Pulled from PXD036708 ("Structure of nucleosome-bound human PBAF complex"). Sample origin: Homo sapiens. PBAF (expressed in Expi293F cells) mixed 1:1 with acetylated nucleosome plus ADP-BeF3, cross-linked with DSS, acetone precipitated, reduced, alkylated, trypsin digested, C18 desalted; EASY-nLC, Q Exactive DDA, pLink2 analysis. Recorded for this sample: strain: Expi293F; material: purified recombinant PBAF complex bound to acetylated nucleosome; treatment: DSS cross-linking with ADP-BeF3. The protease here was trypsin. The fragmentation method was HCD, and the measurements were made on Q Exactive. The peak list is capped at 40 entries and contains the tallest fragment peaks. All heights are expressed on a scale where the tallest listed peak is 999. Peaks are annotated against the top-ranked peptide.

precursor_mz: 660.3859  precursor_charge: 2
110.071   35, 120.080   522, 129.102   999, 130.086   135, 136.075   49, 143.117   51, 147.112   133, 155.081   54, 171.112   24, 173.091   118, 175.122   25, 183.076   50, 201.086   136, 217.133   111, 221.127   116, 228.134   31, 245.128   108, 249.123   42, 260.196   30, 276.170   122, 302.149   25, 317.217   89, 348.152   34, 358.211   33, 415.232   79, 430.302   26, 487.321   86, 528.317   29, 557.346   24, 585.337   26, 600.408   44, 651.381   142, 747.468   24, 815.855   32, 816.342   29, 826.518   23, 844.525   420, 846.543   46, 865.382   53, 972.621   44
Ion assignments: 147.112 y1, 260.196 y2, 317.217 y3, 430.302 y4, 487.321 y5, 600.408 y6, 747.468 y7, 844.525 y8, 972.621 y9, 201.086 b2, 348.152 b3, 129.102 y1-H2O, 130.086 y1-NH3, 183.076 b2-H2O, 173.091 a2, 651.381 precursor-H2O 2+, 143.117 internal LG-CO, 171.112 internal LG, 217.133 internal PF-CO, 228.134 internal GIG, 245.128 internal PF, 276.170 internal FK, 358.211 internal PFL, 415.232 internal PFLG, 528.317 internal PFLGI, 585.337 internal PFLGIG, 120.080 imm(F)
Assignment: EAFKPFLGIGLK
Certainty: 0.99
PTMs: none
Formula: C65H102N14O15
Backbone bonds with an ion: 10 of 11
Protein: Importin subunit beta-1 (KPNB1, Q14974)
Residues: 648-659
Observed mass: 1318.757 Da
Cleavage: one end was not made by the enzyme